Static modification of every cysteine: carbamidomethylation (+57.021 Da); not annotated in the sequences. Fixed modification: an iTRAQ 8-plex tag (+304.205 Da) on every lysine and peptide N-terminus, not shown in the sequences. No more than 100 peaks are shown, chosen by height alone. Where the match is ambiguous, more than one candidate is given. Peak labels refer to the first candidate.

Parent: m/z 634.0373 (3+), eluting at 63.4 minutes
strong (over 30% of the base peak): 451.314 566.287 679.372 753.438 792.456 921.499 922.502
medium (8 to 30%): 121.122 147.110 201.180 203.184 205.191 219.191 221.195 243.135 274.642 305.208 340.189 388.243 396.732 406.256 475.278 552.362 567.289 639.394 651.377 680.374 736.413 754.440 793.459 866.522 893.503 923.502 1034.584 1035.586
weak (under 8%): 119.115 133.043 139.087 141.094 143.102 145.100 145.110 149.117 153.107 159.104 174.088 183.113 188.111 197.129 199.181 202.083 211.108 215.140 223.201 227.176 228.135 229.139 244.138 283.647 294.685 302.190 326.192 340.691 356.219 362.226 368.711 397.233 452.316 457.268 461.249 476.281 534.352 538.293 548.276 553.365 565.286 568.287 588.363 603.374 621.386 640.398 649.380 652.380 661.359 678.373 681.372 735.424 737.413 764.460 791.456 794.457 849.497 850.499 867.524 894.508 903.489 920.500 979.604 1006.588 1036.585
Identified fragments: 451.314 [y1]; 552.362 [y2]; 639.394 [y3]; 753.438 [y4]; 866.522 [y5]; 979.604 [y6]; 406.256 [b1]; 566.287 [b2]; 679.372 [b3]; 792.456 [b4]; 921.499 [b5]; 1034.584 [b6]; 534.352 [y2-18]; 621.386 [y3-18]; 735.424 [y4-18]; 736.413 [y4-17]; 368.711 [y4-17^2]; 849.497 [y5-17]; 548.276 [b2-18]; 661.359 [b3-18]; 903.489 [b5-18]; 538.293 [a2]; 651.377 [a3]; 764.460 [a4]; 893.503 [a5]; 1006.588 [a6]; 174.088 [internal-NS-28]; 199.181 [internal-IL-28]; 202.083 [internal-NS]; 215.140 [internal-LE-28]; 227.176 [internal-IL]; 228.135 [internal-LN]; 243.135 [internal-LE]; 356.219 [internal-ILE]; 133.043 [immonium C(cam)]; 119.115 [reporter]; 121.122 [reporter]; 244.138 [internal-LE M+1]; 452.316 [y1 M+1]; 553.365 [y2 M+1]; 567.289 [b2 M+1]; 640.398 [y3 M+1]; 652.380 [a3 M+1]; 680.374 [b3 M+1]; 681.372 [b3 M+2]; 737.413 [y4-17 M+1]; 754.440 [y4 M+1]; 793.459 [b4 M+1]; 794.457 [b4 M+2]; 850.499 [y5-17 M+1]; 867.524 [y5 M+1]; 894.508 [a5 M+1]; 922.502 [b5 M+1]; 923.502 [b5 M+2]; 1035.586 [b6 M+1]; 1036.585 [b6 M+2]
Possible sequences:
1) TCILEILNSTK (99%)
PTMs: only the fixed ones
Calculated monoisotopic mass: 1899.0961 Da
Intensity explained: 75%
Cleavages seen: 10 of 10
Stretches of unproven order: none

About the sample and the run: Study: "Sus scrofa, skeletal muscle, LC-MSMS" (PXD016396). The sample analysed here came from Sus scrofa domesticus. Experimental condition: run type: fraction series; strain: Duroc x Landrace x Large White crossbred; material: longissimus dorsi skeletal muscle; multiplexed diets: control (1.31% lysine), lysine deficiency (0.83% lysine), lysine rescue, pooled reference; fraction: 10. Digestion: trypsin. The spectra come from Orbitrap Fusion, and fragmentation was by HCD.